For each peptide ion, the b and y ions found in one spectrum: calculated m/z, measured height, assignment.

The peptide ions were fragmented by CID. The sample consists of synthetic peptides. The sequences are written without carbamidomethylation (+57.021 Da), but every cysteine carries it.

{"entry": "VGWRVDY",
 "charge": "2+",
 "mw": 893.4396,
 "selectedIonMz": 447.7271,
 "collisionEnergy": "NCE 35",
 "mz_values": [157.097, 182.081, 297.108, 299.677, 343.176, 357.190, 369.682, 396.177, 398.193, 499.278, 552.278, 598.346, 713.373, 738.357, 795.378],
 "intensity_values": [250, 789, 290, 30, 110, 440, 210, 80, 90, 160, 270, 500, 999, 889, 799],
 "ann": ["b2", "y1", "y2", "b5(2+)", "b3", "b6(2+)", "y5(2+)", "y3", "y6(2+)", "b4", "y4", "b5", "b6", "y5", "y6"]}

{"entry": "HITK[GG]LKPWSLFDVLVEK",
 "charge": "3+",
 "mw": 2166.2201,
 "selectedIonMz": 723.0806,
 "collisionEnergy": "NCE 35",
 "mz_values": [251.150, 276.155, 352.198, 354.214, 375.224, 418.261, 425.239, 466.787, 488.308, 525.297, 559.827, 587.376, 594.336, 603.343, 618.337, 659.885, 666.864, 702.403, 707.420, 730.911, 733.419, 787.453, 790.933, 835.515, 840.467, 849.472, 897.009, 908.522, 932.568, 946.543, 959.046, 962.556, 1011.065, 1015.588, 1049.588, 1235.667, 1332.720, 1460.815],
 "intensity_values": [140, 60, 20, 20, 50, 70, 20, 50, 50, 20, 120, 240, 120, 100, 30, 130, 330, 140, 260, 30, 30, 60, 190, 230, 130, 190, 260, 70, 40, 190, 999, 140, 110, 390, 150, 30, 200, 10],
 "ann": ["b2", "y2", "b3", "b5(2+)", "y3", "b6(2+)", "y7(2+)", "b7(2+)", "y4", "y9(2+)", "b8(2+)", "y5", "b4", "b9(2+)", "y10(2+)", "b10(2+)", "y11(2+)", "y6", "b5", "y12(2+)", "b11(2+)", "y13(2+)", "b12(2+)", "b6", "b13(2+)", "y7", "b14(2+)", "y14(2+)", "b7", "b15(2+)", "y15(2+)", "y8", "b16(2+)", "y16(2+)", "y9", "y10", "y11", "y12"]}

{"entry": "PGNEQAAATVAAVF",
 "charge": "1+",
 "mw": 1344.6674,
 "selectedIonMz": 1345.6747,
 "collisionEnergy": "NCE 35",
 "mz_values": [398.167, 526.226, 597.263, 668.300, 739.337, 840.385, 939.453, 1010.490, 1081.527, 1180.596],
 "intensity_values": [20, 70, 70, 80, 200, 50, 160, 240, 420, 999],
 "ann": ["b4", "b5", "b6", "b7", "b8", "b9", "b10", "b11", "b12", "b13"]}

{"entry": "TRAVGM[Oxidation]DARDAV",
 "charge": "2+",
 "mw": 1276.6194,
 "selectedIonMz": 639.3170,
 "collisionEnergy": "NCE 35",
 "mz_values": [258.156, 428.262, 487.745, 531.289, 545.259, 580.777, 632.318, 646.315, 747.345, 818.383, 850.372, 949.441, 1020.478],
 "intensity_values": [20, 20, 50, 999, 310, 70, 10, 20, 629, 20, 40, 20, 50],
 "ann": ["b2", "b4", "b9(2+)", "y5", "b10(2+)", "b11(2+)", "b6", "y6", "b7", "b8", "y8", "y9", "y10"]}

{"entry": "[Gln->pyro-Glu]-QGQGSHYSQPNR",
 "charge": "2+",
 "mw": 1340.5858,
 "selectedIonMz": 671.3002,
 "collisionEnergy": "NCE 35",
 "mz_values": [289.162, 297.119, 354.141, 386.215, 441.173, 451.217, 494.733, 514.273, 523.244, 578.232, 584.244, 587.273, 601.305, 741.295, 764.369, 828.327, 901.427, 956.386, 988.460, 1045.481, 1167.481],
 "intensity_values": [20, 70, 30, 849, 30, 270, 80, 280, 120, 589, 40, 20, 999, 470, 899, 240, 280, 639, 50, 40, 80],
 "ann": ["y2", "b3", "b4", "y3", "b5", "y7(2+)", "y8(2+)", "y4", "y9(2+)", "b6", "b11(2+)", "y10(2+)", "y5", "b7", "y6", "b8", "y7", "b9", "y8", "y9", "b11"]}

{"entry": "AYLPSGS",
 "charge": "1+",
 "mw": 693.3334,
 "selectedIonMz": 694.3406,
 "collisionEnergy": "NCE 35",
 "mz_values": [347.156, 348.192, 445.245, 460.240, 532.277, 589.298, 623.304],
 "intensity_values": [999, 20, 10, 150, 20, 100, 10],
 "ann": ["y4", "b3", "b4", "y5", "b5", "b6", "y6"]}

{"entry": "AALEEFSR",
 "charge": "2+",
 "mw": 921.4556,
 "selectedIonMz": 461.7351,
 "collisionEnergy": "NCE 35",
 "mz_values": [143.081, 175.119, 256.166, 262.151, 385.208, 390.698, 409.219, 426.217, 514.251, 538.262, 661.319, 667.305, 748.351, 780.389, 851.426],
 "intensity_values": [40, 20, 110, 80, 120, 999, 180, 60, 80, 410, 50, 500, 20, 360, 10],
 "ann": ["b2", "y1", "b3", "y2", "b4", "y6(2+)", "y3", "y7(2+)", "b5", "y4", "b6", "y5", "b7", "y6", "y7"]}

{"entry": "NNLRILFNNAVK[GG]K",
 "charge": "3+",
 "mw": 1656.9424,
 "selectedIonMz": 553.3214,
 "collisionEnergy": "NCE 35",
 "mz_values": [195.129, 229.093, 244.663, 249.643, 306.185, 337.203, 342.177, 362.727, 389.251, 394.225, 436.261, 467.759, 488.319, 493.283, 498.278, 524.301, 559.356, 580.843, 585.823, 611.362, 635.357, 658.893, 673.399, 715.436, 724.446, 756.426, 772.457, 787.442, 871.515, 934.510, 985.558],
 "intensity_values": [30, 100, 20, 10, 10, 50, 100, 110, 310, 110, 320, 270, 999, 180, 80, 120, 180, 50, 579, 250, 130, 290, 270, 330, 330, 150, 240, 190, 180, 130, 40],
 "ann": ["y2(2+)", "b2", "y3(2+)", "b4(2+)", "b5(2+)", "y5(2+)", "b3", "b6(2+)", "y2", "y6(2+)", "b7(2+)", "y7(2+)", "y3", "b8(2+)", "b4", "y8(2+)", "y4", "y9(2+)", "b10(2+)", "b5", "b11(2+)", "y10(2+)", "y5", "y11(2+)", "b6", "b12(2+)", "y12(2+)", "y6", "b7", "y7", "b8"]}

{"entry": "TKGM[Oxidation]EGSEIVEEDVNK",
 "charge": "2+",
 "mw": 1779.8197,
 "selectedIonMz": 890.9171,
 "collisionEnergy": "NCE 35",
 "mz_values": [261.156, 360.224, 475.251, 563.249, 604.294, 674.317, 707.303, 711.309, 733.336, 760.843, 776.346, 817.864, 832.405, 836.345, 840.393, 945.489, 949.430, 1048.498, 1074.531, 1161.563, 1177.541, 1218.585, 1306.583, 1347.627, 1421.610, 1494.663, 1520.678, 1551.684, 1634.721],
 "intensity_values": [62, 250, 312, 125, 375, 125, 62, 187, 999, 125, 125, 125, 937, 312, 312, 375, 437, 624, 250, 250, 312, 812, 312, 250, 375, 62, 375, 687, 125],
 "ann": ["y2", "y3", "y4", "b5", "y5", "y12(2+)", "b7", "b13(2+)", "y6", "b14(2+)", "y14(2+)", "b15(2+)", "y7", "b8", "y15(2+)", "y8", "b9", "b10", "y9", "y10", "b11", "y11", "b12", "y12", "b13", "y13", "b14", "y14", "b15"]}

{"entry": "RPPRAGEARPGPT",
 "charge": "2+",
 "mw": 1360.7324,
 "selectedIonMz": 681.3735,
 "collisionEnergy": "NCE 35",
 "mz_values": [254.161, 371.193, 496.281, 507.315, 554.797, 573.318, 598.331, 603.323, 621.844, 635.374, 764.416, 855.432, 1108.586, 1205.639],
 "intensity_values": [42, 83, 541, 42, 83, 125, 874, 999, 250, 208, 541, 208, 125, 125],
 "ann": ["b2", "y4", "b9(2+)", "b4", "y11(2+)", "b11(2+)", "y6", "y12(2+)", "b12(2+)", "b6", "b7", "y9", "y11", "y12"]}

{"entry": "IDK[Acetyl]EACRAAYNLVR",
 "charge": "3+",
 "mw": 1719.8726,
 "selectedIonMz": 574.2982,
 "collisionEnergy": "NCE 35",
 "mz_values": [175.119, 229.118, 274.187, 300.155, 332.692, 368.211, 387.271, 399.224, 458.221, 481.780, 493.740, 501.314, 528.266, 529.258, 561.795, 597.314, 599.304, 610.790, 661.835, 664.378, 667.812, 724.354, 735.415, 746.888, 759.334, 773.888, 804.402, 806.452, 915.435, 1057.510],
 "intensity_values": [10, 60, 30, 20, 10, 10, 50, 130, 60, 100, 140, 160, 60, 190, 260, 420, 30, 60, 450, 340, 40, 30, 110, 699, 30, 20, 999, 40, 20, 30],
 "ann": ["y1", "b2", "y2", "b5(2+)", "y5(2+)", "y6(2+)", "y3", "b3", "b7(2+)", "y8(2+)", "b8(2+)", "y4", "b4", "b9(2+)", "y9(2+)", "y10(2+)", "b5", "b10(2+)", "y11(2+)", "y5", "b11(2+)", "b12(2+)", "y6", "y12(2+)", "b6", "b13(2+)", "y13(2+)", "y7", "b7", "b9"]}

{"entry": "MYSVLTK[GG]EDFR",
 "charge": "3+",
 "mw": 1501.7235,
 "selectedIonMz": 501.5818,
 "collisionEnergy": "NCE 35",
 "mz_values": [175.119, 283.632, 295.111, 322.187, 382.143, 404.701, 437.214, 455.225, 469.244, 481.212, 511.767, 561.301, 566.257, 591.279, 594.296, 604.817, 686.349, 695.343, 808.395, 909.442, 937.481, 1022.527],
 "intensity_values": [30, 10, 180, 360, 20, 130, 90, 220, 30, 20, 170, 90, 250, 160, 30, 899, 999, 80, 40, 40, 10, 20],
 "ann": ["y1", "y4(2+)", "b2", "y2", "b3", "y5(2+)", "y3", "y6(2+)", "b7(2+)", "b4", "y7(2+)", "y8(2+)", "y4", "b9(2+)", "b5", "y9(2+)", "y10(2+)", "b6", "y5", "y6", "b7", "y7"]}

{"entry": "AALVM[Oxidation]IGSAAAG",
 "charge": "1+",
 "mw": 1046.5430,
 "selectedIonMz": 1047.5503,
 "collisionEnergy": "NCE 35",
 "mz_values": [502.269, 546.288, 615.353, 672.375, 693.324, 759.407, 792.392, 830.444, 901.481, 905.476, 972.518],
 "intensity_values": [10, 40, 70, 50, 50, 90, 20, 380, 699, 10, 999],
 "ann": ["b5", "y7", "b6", "b7", "y8", "b8", "y9", "b9", "b10", "y10", "b11"]}

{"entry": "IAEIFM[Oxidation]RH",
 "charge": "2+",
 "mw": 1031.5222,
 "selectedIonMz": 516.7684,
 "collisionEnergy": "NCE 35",
 "mz_values": [156.077, 185.128, 303.644, 312.178, 314.171, 360.187, 424.708, 427.255, 439.234, 459.213, 460.226, 574.324, 606.282, 719.366, 721.359, 848.408, 877.460, 919.445],
 "intensity_values": [160, 310, 60, 140, 609, 170, 959, 220, 20, 300, 859, 40, 999, 470, 30, 410, 410, 90],
 "ann": ["y1", "b2", "y4(2+)", "y2", "b3", "y5(2+)", "y6(2+)", "b4", "b7(2+)", "y3", "y7(2+)", "b5", "y4", "y5", "b6", "y6", "b7", "y7"]}